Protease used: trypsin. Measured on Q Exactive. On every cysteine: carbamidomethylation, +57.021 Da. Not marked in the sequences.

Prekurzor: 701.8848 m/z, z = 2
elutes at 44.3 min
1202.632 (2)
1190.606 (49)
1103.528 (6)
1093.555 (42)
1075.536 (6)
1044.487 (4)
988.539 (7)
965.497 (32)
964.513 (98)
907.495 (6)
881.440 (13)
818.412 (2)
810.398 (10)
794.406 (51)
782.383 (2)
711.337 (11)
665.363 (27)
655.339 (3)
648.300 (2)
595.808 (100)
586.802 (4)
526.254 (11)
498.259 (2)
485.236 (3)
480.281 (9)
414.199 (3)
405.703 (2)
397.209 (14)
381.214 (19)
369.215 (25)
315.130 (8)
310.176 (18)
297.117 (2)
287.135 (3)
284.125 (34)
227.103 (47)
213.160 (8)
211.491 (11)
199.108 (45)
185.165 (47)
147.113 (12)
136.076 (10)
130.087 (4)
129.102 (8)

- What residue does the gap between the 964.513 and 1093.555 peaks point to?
  The interval measures 129.042 and matches glutamate (E), residue mass 129.043.

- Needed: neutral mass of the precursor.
  1401.755 Da, found by subtracting 1.00728 from the m/z and multiplying the difference by 2.

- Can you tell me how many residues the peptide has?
  Its length is 13 residues.

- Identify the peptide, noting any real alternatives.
  1. LVPEGIEGQVAYK (prob. 0.99)

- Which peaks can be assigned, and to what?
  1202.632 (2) n/a
1190.606 (49) y_11
1103.528 (6) n/a
1093.555 (42) y_10
1075.536 (6) y_10-H2O
1044.487 (4) n/a
988.539 (7) n/a
965.497 (32) n/a
964.513 (98) y_9
907.495 (6) y_8
881.440 (13) n/a
818.412 (2) n/a
810.398 (10) n/a
794.406 (51) y_7
782.383 (2) n/a
711.337 (11) n/a
665.363 (27) y_6
655.339 (3) n/a
648.300 (2) n/a
595.808 (100) y_11++
586.802 (4) y_11-H2O++
526.254 (11) int PEGIE
498.259 (2) n/a
485.236 (3) n/a
480.281 (9) y_4
414.199 (3) n/a
405.703 (2) n/a
397.209 (14) int PEGI
381.214 (19) y_3
369.215 (25) n/a
315.130 (8) n/a
310.176 (18) y_2
297.117 (2) n/a
287.135 (3) n/a
284.125 (34) int PEG
227.103 (47) int PE
213.160 (8) b_2
211.491 (11) n/a
199.108 (45) int PE-CO
185.165 (47) a_2
147.113 (12) y_1
136.076 (10) Y immonium
130.087 (4) y_1-NH3
129.102 (8) y_1-H2O
Probably mixed in: AQDVEAQLTATVR [z=2] - 315.130 b_3 | 414.199 b_4 | 988.539 y_9 | 1202.632 y_11